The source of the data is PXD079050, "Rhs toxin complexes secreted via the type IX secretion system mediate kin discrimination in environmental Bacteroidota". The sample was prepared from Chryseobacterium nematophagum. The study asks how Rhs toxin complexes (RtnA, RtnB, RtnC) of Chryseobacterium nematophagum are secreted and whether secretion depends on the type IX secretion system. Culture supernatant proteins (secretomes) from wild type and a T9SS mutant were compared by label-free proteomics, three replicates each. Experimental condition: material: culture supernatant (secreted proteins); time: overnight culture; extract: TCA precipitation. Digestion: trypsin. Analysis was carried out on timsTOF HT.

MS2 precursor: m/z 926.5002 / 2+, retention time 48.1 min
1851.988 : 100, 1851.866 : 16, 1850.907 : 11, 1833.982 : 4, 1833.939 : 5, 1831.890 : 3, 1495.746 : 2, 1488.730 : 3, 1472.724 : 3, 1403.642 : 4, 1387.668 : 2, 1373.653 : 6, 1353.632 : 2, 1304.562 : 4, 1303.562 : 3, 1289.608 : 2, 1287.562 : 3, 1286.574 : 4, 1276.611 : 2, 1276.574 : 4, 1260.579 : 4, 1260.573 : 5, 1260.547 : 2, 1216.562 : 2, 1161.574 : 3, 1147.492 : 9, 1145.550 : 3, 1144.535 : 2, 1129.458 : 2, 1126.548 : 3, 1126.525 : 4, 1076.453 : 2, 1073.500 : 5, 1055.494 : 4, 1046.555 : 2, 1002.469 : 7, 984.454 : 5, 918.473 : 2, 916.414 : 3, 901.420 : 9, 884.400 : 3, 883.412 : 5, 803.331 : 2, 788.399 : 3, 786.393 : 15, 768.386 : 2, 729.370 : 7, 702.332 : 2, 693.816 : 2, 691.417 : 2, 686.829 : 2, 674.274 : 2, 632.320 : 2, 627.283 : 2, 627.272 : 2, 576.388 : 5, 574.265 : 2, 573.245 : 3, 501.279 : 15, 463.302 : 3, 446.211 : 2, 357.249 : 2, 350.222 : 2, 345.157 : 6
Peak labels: 357.25 = y3+, 1046.56 = y9+, 1161.57 = y10+, 1276.61 = y11+, 350.22 = b3+, 463.30 = b4+, 576.39 = b5+, 691.42 = b6+, 1495.75 = b13+, 686.83 = y12-NH3++, 1851.99 = parent+
Candidate sequences:
1. HVILLDDEGNEFILPK (confidence 90%)
PTMs: none | Precursor error: +4.3 ppm | Backbone bonds with an ion: 6 of 15 | Source protein: Transcription termination/antitermination protein NusA (nusA, A0A3M7LHM1) | Taxon: Chryseobacterium nematophagum | Neutral mass: 1850.986 Da
Likely co-fragmented peptide: NMVTGAAQMDGAILVC[Carbamidomethyl]AATDGPMPQTR [z=3] - 345.16 = b3+, 501.28 = y4+, 574.27 = b6+, 632.32 = y5+, 729.37 = y6+, 786.39 = y7+, 901.42 = y8+, 1002.47 = y9+, 1073.50 = y10+, 1076.45 = b11+, 1147.49 = b12+, 1260.57 = b13+, 1373.65 = b14+, 1403.64 = y13+, 1472.72 = b15+